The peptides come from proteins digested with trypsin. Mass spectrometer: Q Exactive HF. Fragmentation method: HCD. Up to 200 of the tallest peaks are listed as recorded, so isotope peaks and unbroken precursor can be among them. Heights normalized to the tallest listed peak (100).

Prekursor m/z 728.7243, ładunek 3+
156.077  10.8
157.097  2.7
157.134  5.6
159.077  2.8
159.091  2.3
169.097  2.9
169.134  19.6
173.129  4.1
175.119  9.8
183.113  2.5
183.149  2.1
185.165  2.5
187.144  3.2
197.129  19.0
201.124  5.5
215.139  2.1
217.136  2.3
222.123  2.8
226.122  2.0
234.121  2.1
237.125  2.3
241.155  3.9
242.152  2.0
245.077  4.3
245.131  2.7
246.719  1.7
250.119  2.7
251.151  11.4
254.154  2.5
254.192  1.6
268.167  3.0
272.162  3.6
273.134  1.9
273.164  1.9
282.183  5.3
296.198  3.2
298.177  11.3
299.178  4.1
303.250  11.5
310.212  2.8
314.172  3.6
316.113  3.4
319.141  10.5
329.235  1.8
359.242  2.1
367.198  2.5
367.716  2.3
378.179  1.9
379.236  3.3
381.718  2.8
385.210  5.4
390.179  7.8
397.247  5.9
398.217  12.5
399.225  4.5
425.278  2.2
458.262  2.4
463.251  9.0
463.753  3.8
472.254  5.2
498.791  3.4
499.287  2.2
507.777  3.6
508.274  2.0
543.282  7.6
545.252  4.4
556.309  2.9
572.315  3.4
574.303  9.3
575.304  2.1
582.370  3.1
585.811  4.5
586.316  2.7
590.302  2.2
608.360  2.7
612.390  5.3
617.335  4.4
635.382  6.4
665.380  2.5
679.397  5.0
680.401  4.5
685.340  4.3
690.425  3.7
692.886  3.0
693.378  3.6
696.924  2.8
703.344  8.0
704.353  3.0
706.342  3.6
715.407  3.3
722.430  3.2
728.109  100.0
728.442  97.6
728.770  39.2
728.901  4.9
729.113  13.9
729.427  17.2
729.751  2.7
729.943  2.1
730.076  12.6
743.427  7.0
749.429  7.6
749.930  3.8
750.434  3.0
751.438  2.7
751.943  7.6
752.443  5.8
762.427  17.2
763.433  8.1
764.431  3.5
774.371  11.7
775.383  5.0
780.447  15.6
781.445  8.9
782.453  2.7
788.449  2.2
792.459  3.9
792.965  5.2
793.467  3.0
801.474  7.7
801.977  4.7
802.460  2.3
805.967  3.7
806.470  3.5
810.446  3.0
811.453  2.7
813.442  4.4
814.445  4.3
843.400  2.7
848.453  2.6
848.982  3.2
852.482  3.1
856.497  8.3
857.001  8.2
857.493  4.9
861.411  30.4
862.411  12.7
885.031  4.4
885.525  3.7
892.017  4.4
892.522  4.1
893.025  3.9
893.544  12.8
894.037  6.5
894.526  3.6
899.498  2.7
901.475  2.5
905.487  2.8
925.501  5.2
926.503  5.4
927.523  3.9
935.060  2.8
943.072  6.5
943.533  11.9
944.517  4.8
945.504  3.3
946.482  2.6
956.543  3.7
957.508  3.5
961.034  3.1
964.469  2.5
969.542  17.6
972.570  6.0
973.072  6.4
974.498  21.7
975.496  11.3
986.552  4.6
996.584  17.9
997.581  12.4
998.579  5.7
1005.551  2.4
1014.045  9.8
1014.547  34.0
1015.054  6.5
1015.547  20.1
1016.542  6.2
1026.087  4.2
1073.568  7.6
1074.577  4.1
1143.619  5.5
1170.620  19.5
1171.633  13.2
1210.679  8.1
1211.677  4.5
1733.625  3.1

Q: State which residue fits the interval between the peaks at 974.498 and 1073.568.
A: With a residue mass of 99.068, valine (V) matches the gap of 99.070.

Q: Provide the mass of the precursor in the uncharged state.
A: 2183.151 Da [(m/z − 1.00728) × 3].

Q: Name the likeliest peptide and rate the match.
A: IHFPLATYAPVISAEK[+56.0262]AYH
Confidence: very likely

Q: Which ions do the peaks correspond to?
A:
y1: 156.08
y2: 319.14
y3: 390.18
y4: 574.30
y5: 703.34
y6: 774.37
y7: 861.41
y8: 974.50
y9: 1073.57
y10: 1170.62
y10^2: 585.81
b2: 251.15
b3: 398.22
b5: 608.36
b6: 679.40
b7: 780.45
b8^2: 472.25
b9: 1014.55
b9^2: 507.78
b10^2: 556.31
b11: 1210.68
y5-H2O: 685.34
y7-H2O: 843.40
b7-H2O: 762.43
b7-H2O^2: 381.72
b8-H2O: 925.50
b8-H2O^2: 463.25
a9: 986.55
internal-APV: 268.17
internal-ISA: 272.16
internal-PLA: 282.18
internal-PVI: 310.21
internal-AEK[+56.0262]-H2O: 367.20
internal-AEK[+56.0262]: 385.21
internal-PVIS: 397.25
internal-PLATYA: 617.34
b8-H2O^2 M+1: 463.75
b9^2 M+1: 508.27
y4 M+1: 575.30
y10^2 M+1: 586.32
b6 M+1: 680.40
y5 M+1: 704.35
b7-H2O M+1: 763.43
b7-H2O M+2: 764.43
b7 M+1: 781.45
b7 M+2: 782.45
y7 M+1: 862.41
b8-H2O M+1: 926.50
y8 M+1: 975.50
b9 M+1: 1015.55
b9 M+2: 1016.54
y9 M+1: 1074.58
y10 M+1: 1171.63
b11 M+1: 1211.68